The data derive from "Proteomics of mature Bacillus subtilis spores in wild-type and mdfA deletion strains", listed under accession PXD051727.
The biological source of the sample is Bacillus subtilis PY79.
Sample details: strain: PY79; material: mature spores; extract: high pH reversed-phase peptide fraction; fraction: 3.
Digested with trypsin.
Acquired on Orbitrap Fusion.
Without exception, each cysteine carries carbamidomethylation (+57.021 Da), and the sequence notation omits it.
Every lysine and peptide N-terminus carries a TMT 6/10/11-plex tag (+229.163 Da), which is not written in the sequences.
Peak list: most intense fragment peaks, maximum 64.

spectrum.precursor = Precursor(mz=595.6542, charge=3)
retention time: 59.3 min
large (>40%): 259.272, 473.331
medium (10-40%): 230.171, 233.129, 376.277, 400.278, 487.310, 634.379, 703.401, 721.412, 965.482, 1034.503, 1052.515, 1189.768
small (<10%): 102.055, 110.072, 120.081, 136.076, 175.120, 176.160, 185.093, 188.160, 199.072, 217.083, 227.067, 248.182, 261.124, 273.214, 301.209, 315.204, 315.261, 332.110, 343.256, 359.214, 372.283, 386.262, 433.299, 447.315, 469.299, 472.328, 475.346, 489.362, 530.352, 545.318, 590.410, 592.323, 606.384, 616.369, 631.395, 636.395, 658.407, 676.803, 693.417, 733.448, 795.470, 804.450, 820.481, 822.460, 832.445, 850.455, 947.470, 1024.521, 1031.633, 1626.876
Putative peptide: AVSFSEDSPYPK
Probability: 0.99
Next best: -
PTMs: only the fixed ones; Theoretical neutral mass: 1783.9398 Da; Explained intensity: 74%; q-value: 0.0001; Protein's organism: Bacillus subtilis; Observed mass: 1783.941 Da; Order not fixed by the main ion series: none
Fragment matches: 102.055 -> immonium E, 120.081 -> immonium F, 136.076 -> immonium Y, 185.093 -> internal SP, 199.072 -> internal SE-H2O, 217.083 -> internal SE, 230.171 -> whole tag, 233.129 -> internal PY-CO, 261.124 -> internal PY, 273.214 -> a1, 301.209 -> b1, 332.110 -> internal SED, 372.283 -> a2, 376.277 -> y1, 400.278 -> b2, 469.299 -> b3-H2O, 473.331 -> y2, 487.310 -> b3, 606.384 -> a4, 616.369 -> b4-H2O, 634.379 -> b4, 636.395 -> y3, 693.417 -> a5, 703.401 -> b5-H2O, 721.412 -> b5, 733.448 -> y4, 820.481 -> y5, 822.460 -> a6, 832.445 -> b6-H2O, 850.455 -> b6, 947.470 -> b7-H2O, 965.482 -> b7, 1024.521 -> a8, 1034.503 -> b8-H2O, 1052.515 -> b8